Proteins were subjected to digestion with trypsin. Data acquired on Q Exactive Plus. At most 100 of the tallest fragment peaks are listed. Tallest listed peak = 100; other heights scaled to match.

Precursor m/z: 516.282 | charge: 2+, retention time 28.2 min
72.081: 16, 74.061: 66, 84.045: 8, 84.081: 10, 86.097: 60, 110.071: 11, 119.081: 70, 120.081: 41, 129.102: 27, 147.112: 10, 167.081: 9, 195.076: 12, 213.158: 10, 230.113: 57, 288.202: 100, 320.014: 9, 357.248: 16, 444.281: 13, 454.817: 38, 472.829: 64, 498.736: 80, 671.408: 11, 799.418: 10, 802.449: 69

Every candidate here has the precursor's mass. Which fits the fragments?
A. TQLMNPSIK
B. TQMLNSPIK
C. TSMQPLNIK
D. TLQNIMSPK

B, sequence TQMLNSPIK. How many b and y ions does each candidate match? 4 for A, 6 for B, 1 for C and 1 for D.

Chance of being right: 99%
Explained peaks:
147.112,y1
357.248,y3
444.281,y4
671.408,y6
802.449,y7
230.113,b2
129.102,y1-H2O
74.061,a1
84.045,immonium Q-NH3
84.081,immonium K-NH3
86.097,immonium L/I